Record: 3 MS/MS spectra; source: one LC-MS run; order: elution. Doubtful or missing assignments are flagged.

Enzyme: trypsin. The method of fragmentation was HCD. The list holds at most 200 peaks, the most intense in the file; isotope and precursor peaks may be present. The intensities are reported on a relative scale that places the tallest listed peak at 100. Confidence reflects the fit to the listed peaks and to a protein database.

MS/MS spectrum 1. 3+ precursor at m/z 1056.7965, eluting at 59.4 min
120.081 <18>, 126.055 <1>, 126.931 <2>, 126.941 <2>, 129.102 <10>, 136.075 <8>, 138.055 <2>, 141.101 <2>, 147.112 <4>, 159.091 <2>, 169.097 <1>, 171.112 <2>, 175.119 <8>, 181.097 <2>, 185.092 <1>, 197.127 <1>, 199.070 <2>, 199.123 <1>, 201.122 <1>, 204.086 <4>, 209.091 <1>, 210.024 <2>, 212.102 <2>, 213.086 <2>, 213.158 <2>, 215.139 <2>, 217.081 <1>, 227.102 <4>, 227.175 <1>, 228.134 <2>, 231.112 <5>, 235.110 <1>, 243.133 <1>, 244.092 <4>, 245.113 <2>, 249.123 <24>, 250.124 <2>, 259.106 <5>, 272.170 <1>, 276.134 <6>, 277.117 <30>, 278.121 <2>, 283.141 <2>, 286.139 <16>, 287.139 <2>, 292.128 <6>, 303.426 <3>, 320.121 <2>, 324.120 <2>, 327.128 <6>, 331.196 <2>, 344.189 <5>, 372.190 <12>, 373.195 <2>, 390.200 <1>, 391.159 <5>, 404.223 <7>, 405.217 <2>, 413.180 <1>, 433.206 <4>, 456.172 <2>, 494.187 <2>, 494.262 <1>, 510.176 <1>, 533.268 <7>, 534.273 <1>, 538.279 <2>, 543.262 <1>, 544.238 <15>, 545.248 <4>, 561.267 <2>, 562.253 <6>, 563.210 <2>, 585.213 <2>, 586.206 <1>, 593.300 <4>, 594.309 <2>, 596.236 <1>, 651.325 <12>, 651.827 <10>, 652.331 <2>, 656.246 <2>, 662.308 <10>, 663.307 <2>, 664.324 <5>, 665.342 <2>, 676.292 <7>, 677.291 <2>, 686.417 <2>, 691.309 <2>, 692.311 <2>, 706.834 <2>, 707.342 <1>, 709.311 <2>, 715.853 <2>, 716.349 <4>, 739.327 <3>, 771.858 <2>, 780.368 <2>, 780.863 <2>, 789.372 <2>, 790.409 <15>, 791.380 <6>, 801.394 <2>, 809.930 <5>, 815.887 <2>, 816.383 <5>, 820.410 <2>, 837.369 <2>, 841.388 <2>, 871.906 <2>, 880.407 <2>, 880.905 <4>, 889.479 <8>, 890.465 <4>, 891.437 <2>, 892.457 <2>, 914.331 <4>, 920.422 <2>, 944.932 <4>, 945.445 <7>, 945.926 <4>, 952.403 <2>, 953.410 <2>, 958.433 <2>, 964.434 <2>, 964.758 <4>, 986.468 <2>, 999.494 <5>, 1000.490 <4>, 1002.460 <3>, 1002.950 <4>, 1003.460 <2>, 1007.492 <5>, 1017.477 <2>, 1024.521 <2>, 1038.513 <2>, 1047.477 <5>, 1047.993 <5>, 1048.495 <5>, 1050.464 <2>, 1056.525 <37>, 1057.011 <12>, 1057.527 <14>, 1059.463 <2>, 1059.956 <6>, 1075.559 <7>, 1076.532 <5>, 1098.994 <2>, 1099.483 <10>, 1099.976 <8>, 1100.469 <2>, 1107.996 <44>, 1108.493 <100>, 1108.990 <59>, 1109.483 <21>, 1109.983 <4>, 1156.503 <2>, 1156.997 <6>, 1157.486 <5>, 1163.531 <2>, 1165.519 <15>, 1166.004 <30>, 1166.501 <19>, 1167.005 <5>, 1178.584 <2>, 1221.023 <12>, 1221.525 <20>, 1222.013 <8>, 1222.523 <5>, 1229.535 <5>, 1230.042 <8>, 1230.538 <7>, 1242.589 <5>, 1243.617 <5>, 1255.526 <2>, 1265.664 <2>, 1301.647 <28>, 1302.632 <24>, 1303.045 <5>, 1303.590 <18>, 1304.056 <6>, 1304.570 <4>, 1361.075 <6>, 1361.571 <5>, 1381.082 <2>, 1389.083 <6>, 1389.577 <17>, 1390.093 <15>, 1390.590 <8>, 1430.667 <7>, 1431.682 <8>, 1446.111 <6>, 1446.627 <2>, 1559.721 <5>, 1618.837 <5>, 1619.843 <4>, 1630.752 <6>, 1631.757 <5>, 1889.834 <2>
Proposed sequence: EFLGDFQDPN[+0.9840]DEEAEEPEWVKEETQR at M+1, 80%; EFLGDFQDPNDEEAEEPEWVKEETQR at M+2, 10%
Assigned peaks (best match): y_1 = 175.119, y_3 = 404.223, y_4 = 533.268, y_5 = 662.308, y_6 = 790.409, y_7 = 889.479, y_8 = 1075.559, y_8(2+) = 538.279, y_10 = 1301.647, y_10(2+) = 651.325, y_11 = 1430.667, y_11(2+) = 715.853, y_12 = 1559.721, y_12(2+) = 780.368, y_13 = 1630.752, y_13(2+) = 815.887, y_14(2+) = 880.407, y_15(2+) = 944.932, y_16(2+) = 1002.460, y_17(2+) = 1059.956, y_18(2+) = 1108.493, y_19(2+) = 1166.004, y_22(2+) = 1361.075, y_23(2+) = 1389.577, y_24(2+) = 1446.111, b_2 = 277.117, b_3 = 390.200, b_5 = 562.253, b_6 = 709.311, b_7 = 837.369, b_8 = 952.403, y_11-18(2+) = 706.834, y_12-17(2+) = 771.858, y_14-17(2+) = 871.906, y_18-18(2+) = 1099.483, y_19-18(2+) = 1156.997, y_20-18(2+) = 1221.023, y_20-17(2+) = 1221.525, y_23-17(2+) = 1381.082, b_2-18 = 259.106, b_3-18 = 372.190, b_5-18 = 544.238, b_6-18 = 691.309, a_2 = 249.123, precursor-18(3+) = 1050.464, internal-LG = 171.112, internal-DP-28 = 185.092, internal-EP-18 = 209.091, internal-DP = 213.086, internal-EP = 227.102, internal-QD = 244.092, internal-FQ = 276.134, internal-LGD = 286.139, internal-DFQ = 391.159, internal-PEW = 413.180, internal-FLGD = 433.206, internal-QDPN[+0.9840] = 456.172, immonium F = 120.081, immonium W = 159.091, a_2 M+1 = 250.124, b_2 M+1 = 278.121, internal-LGD M+1 = 287.139, b_3-18 M+1 = 373.195, y_4 M+1 = 534.273, y_10(2+) M+1 = 651.827, y_10(2+) M+2 = 652.331, y_5 M+1 = 663.307, b_6-18 M+1 = 692.311, y_11-18(2+) M+1 = 707.342, y_11(2+) M+1 = 716.349, y_12(2+) M+1 = 780.863, y_13(2+) M+1 = 816.383, y_14(2+) M+1 = 880.905, b_8 M+1 = 953.410, y_18-18(2+) M+1 = 1099.976, y_18-18(2+) M+2 = 1100.469, y_18(2+) M+1 = 1108.990, y_18(2+) M+2 = 1109.483, y_18(2+) M+3 = 1109.983, y_19(2+) M+1 = 1166.501, y_19(2+) M+2 = 1167.005, y_22(2+) M+1 = 1361.571, y_11 M+1 = 1431.682, y_13 M+1 = 1631.757

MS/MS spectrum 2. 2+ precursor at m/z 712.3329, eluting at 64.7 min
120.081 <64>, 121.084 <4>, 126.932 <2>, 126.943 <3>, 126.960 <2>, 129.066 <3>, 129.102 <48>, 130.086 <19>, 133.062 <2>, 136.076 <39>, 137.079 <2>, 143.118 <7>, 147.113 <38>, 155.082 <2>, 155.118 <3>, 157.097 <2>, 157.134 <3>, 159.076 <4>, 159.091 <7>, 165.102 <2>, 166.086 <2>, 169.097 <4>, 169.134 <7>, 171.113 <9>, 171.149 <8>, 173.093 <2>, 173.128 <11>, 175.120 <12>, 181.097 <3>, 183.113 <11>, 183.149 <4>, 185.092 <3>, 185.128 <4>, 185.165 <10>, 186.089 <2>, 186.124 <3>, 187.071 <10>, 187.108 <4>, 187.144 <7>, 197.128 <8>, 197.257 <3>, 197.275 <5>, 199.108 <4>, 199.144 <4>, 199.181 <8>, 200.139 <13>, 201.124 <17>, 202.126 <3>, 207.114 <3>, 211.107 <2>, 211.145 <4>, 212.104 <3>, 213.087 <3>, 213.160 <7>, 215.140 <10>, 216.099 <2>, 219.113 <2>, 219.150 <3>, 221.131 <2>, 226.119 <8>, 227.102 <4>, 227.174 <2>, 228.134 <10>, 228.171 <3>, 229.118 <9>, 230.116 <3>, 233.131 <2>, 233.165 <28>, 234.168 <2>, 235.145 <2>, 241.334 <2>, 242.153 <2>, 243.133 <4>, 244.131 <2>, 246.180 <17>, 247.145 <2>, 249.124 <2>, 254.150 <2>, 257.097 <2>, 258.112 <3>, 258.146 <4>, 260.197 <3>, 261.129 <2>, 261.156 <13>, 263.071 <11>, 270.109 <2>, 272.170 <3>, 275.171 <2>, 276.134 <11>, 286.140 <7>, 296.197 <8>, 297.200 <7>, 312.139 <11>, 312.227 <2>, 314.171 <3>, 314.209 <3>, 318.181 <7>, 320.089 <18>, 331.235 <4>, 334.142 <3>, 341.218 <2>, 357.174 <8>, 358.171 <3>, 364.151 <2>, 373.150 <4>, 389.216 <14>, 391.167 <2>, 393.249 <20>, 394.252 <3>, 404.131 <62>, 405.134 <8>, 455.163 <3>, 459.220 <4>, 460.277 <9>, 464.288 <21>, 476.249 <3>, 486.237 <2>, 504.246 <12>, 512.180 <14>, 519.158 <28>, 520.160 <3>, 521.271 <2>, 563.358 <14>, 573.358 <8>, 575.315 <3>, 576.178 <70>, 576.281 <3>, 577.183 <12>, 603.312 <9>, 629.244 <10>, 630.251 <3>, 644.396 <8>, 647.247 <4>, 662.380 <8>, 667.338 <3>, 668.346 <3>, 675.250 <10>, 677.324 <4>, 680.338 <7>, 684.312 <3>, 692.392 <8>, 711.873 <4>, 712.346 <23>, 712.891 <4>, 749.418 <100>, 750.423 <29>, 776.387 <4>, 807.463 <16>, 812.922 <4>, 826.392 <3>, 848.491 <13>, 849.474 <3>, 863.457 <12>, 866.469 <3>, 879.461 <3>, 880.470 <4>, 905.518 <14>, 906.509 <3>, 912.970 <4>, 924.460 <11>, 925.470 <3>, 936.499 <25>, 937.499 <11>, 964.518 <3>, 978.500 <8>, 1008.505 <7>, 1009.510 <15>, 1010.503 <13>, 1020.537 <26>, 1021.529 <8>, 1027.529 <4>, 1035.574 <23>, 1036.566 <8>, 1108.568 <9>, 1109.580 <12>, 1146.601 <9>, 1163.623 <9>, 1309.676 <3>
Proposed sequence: C[+39.9949]LM[+15.9949]DGVGEVAFVK, 75%
Assigned peaks: y_1 = 147.113, y_2 = 246.180, y_3 = 393.249, y_4 = 464.288, y_5 = 563.358, y_6 = 692.392, y_7 = 749.418, y_8 = 848.491, y_9 = 905.518, y_10 = 1020.537, b_2 = 257.097, b_3 = 404.131, b_4 = 519.158, b_5 = 576.178, b_6 = 675.250, y_1-18 = 129.102, y_1-17 = 130.086, y_2-18 = 228.171, b_4-64 = 455.163, b_5-64 = 512.180, precursor-64(2+) = 680.338, internal-VA-28 = 143.118, internal-GV = 157.097, internal-GE-28 = 159.076, internal-VA = 171.113, internal-GE = 187.071, internal-EV-28 = 201.124, internal-EV-18 = 211.107, internal-AF = 219.113, internal-FV-28 = 219.150, internal-EV = 229.118, internal-LM[+15.9949]-28 = 233.131, internal-FV = 247.145, internal-LM[+15.9949] = 261.129, internal-M[+15.9949]D = 263.071, internal-VGE = 286.140, internal-VAF = 318.181, internal-M[+15.9949]DG = 320.089, internal-GEVA = 357.174, immonium F = 120.081, immonium F M+1 = 121.084, internal-EV-28 M+1 = 202.126, y_3 M+1 = 394.252, b_3 M+1 = 405.134, b_4 M+1 = 520.160, b_5 M+1 = 577.183, y_7 M+1 = 750.423

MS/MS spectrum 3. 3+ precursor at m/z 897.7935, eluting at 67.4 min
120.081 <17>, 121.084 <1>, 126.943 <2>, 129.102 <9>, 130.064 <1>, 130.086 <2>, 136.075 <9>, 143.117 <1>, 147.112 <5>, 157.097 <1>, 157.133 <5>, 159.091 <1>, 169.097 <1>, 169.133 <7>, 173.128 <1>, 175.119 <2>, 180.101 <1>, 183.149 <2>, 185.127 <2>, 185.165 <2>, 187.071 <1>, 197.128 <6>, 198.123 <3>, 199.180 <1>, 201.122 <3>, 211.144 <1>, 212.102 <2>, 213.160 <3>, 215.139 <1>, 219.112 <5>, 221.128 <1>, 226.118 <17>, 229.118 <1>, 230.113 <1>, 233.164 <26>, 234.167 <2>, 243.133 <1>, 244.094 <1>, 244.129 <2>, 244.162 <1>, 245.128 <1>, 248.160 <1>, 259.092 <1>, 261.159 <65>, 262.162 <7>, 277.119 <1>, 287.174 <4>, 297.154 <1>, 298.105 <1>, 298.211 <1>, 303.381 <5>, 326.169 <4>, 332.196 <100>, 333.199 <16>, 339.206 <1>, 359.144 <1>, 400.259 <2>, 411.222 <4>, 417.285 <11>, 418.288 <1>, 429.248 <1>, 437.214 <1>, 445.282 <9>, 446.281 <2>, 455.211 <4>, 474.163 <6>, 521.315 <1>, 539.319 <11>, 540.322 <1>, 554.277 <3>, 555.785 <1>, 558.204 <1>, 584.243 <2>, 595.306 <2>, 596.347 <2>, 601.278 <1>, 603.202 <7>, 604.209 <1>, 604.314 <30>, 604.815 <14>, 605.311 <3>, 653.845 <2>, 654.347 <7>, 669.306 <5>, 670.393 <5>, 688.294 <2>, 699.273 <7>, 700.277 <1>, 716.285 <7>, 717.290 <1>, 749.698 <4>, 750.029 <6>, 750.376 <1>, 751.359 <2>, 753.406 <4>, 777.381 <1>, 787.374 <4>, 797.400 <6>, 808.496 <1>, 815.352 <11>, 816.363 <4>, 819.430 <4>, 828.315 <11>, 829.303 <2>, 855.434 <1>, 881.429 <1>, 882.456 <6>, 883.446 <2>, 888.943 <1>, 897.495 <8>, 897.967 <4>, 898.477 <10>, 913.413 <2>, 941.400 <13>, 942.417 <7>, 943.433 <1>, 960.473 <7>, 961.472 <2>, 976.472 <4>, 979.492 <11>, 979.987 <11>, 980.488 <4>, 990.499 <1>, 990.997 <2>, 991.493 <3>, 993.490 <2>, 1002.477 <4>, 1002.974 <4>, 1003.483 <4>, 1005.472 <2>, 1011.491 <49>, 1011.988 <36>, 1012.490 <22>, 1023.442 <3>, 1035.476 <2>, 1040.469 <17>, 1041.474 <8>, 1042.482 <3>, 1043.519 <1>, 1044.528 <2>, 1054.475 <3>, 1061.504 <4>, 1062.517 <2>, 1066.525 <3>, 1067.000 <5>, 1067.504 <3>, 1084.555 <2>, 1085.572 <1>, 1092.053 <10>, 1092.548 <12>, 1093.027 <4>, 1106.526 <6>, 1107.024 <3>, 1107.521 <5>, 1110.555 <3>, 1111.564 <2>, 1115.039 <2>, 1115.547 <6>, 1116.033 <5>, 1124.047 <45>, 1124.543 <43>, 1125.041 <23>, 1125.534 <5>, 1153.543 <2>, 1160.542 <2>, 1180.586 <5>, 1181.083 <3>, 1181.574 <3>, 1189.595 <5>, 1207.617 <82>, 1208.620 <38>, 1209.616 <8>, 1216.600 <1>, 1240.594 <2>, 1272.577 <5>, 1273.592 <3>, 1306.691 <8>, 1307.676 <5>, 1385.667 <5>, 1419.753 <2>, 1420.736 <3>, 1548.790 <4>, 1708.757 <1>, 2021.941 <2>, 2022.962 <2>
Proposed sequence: LFALPQPNM[+15.9949]DELVPVEEVDKYTK, 95%
Calculated monoisotopic mass: 2690.3513 Da
Order taken from the database: L1-F2, P5-Q6, P7-D10
Assigned peaks: y_1 = 147.112, y_2 = 248.160, y_3 = 411.222, y_4 = 539.319, y_5 = 654.347, y_6 = 753.406, y_7 = 882.456, y_8 = 1011.491, y_9 = 1110.555, y_9(2+) = 555.785, y_10 = 1207.617, y_10(2+) = 604.314, y_11 = 1306.691, y_11(2+) = 653.845, y_12 = 1419.753, y_13 = 1548.790, y_17 = 2021.941, y_19(2+) = 1124.047, y_20(2+) = 1180.586, b_2 = 261.159, b_3 = 332.196, b_4 = 445.282, b_6 = 670.393, b_11 = 1272.577, b_12 = 1385.667, y_1-18 = 129.102, y_1-17 = 130.086, y_4-18 = 521.315, y_8-18 = 993.490, y_10-18 = 1189.595, y_10-18(2+) = 595.306, y_17-18(2+) = 1002.477, y_18-18(2+) = 1066.525, y_18-17(2+) = 1067.000, y_19-18(2+) = 1115.039, y_19-17(2+) = 1115.547, b_13-64 = 1420.736, a_2 = 233.164, a_4 = 417.285, internal-AL-28 = 157.133, internal-VP-28 = 169.133, internal-LP-28 = 183.149, internal-AL = 185.127, internal-LV-28 = 185.165, internal-VP = 197.128, internal-PQ-28 = 198.123, internal-VE-28 = 201.122, internal-LP = 211.144, internal-PN = 212.102, internal-LV = 213.160, internal-EL-28 = 215.139, internal-FA = 219.112, internal-PQ = 226.118, internal-VE = 229.118, internal-EL = 243.133, internal-DK = 244.129, internal-EE = 259.092, internal-PVE = 326.169, internal-FALP = 429.248, internal-PQPN = 437.214, internal-PVEE = 455.211, internal-PNM[+15.9949]D = 474.163, internal-PVEEV = 554.277, internal-PNM[+15.9949]DE = 603.202, internal-PVEEVD = 669.306, internal-PQPNM[+15.9949]D = 699.273, internal-PNM[+15.9949]DEL = 716.285, immonium F = 120.081, immonium Y = 136.075, immonium F M+1 = 121.084, a_2 M+1 = 234.167, b_2 M+1 = 262.162, b_3 M+1 = 333.199, a_4 M+1 = 418.288, b_4 M+1 = 446.281, y_4 M+1 = 540.322, internal-PNM[+15.9949]DE M+1 = 604.209, y_10(2+) M+1 = 604.815, y_10(2+) M+2 = 605.311, internal-PQPNM[+15.9949]D M+1 = 700.277, internal-PNM[+15.9949]DEL M+1 = 717.290, y_17-18(2+) M+1 = 1002.974, y_17-18(2+) M+2 = 1003.483, y_8 M+1 = 1012.490, y_18-17(2+) M+1 = 1067.504, y_9 M+1 = 1111.564, y_19(2+) M+1 = 1124.543, y_19(2+) M+2 = 1125.041, y_19(2+) M+3 = 1125.534, y_20(2+) M+1 = 1181.083, y_10 M+1 = 1208.620, y_10 M+2 = 1209.616